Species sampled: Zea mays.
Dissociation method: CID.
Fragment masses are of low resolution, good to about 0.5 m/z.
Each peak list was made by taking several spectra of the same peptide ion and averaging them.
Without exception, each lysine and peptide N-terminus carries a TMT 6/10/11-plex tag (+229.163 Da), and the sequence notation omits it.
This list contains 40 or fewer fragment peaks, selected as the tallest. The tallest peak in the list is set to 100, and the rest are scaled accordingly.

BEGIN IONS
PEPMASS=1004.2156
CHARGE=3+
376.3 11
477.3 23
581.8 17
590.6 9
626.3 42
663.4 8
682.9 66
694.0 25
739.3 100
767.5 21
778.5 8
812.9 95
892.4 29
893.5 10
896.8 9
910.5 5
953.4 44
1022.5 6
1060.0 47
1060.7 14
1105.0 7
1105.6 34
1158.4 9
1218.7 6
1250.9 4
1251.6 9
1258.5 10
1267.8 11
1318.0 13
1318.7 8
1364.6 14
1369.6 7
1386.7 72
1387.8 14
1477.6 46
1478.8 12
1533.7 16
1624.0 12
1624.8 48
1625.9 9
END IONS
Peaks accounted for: {"376.3": "y1+", "477.3": "y2+", "663.4": "y4+", "778.5": "y5+", "892.4": "y6+", "1105.6": "y8+", "1218.7": "y9+", "1386.7": "y11+", "694.0": "y11++", "1533.7": "y12+", "767.5": "y12++", "1022.5": "b6+", "1251.6": "b9+", "626.3": "b9++", "1364.6": "b10+", "682.9": "b10++", "1477.6": "b11+", "739.3": "b11++", "1624.8": "b12+", "812.9": "b12++", "896.8": "b14++", "953.4": "b15++", "1267.8": "b21++", "1318.0": "b22++", "1369.6": "y11-NH3+", "1258.5": "b21-H2O++", "1060.0": "b17++ or y18++", "1387.8": "y11+ M+1", "1478.8": "b11+ M+1", "1625.9": "b12+ M+1"}
Ranking:
1) LYQMQETGALLFPAINVNDSVTK | 99%
Elemental formula: C130[13C]8H222N30[15N]2O40S
Monoisotopic mass: 3009.6251 Da
Share of listed intensity explained: 90%
Order not shown by the fragments: L1-E6, T7-A9, P13-A14, N16-V17, S20-V21